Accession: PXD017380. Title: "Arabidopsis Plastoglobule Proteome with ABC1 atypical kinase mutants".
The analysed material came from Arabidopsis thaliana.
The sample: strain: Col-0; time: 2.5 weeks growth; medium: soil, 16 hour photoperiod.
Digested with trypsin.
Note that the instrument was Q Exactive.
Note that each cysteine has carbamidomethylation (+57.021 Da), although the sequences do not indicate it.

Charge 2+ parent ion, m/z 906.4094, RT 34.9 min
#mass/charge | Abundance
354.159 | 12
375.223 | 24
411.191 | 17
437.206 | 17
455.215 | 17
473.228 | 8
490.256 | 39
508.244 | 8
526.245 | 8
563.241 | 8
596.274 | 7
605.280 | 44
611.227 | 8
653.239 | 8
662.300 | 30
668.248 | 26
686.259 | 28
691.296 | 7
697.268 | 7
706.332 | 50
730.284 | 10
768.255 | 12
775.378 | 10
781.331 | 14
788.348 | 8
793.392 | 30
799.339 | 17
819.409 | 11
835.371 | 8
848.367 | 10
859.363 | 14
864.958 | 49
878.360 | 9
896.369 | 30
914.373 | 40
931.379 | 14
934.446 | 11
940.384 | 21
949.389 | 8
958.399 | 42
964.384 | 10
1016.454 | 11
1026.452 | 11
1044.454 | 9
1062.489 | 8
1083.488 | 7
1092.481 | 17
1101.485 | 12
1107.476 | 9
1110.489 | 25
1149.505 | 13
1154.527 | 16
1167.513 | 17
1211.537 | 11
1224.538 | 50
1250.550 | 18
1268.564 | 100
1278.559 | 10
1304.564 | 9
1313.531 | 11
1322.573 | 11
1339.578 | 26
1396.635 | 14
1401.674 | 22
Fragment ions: 375.223 y3 +LDK, 490.256 y4 +D, 605.280 y5 +D, 706.332 y6 +T, 819.409 y7 +L, 958.399 y8 +D[+23.9581], 1154.527 y10 +PV, 1211.537 y11 +G, 1268.564 y12 +G, 1339.578 y13 +A, 473.228 b4, 1322.573 b13, 940.384 y8-18, 1250.550 y12-18, 354.159 b3-18, 455.215 b4-18, 526.245 b5-18, 1304.564 b13-18
Leading candidate: ELETAGGPVDLTDDLDK + an aluminium ion in place of three protons (+23.958 Da) (site open)
Probability correct: 0.90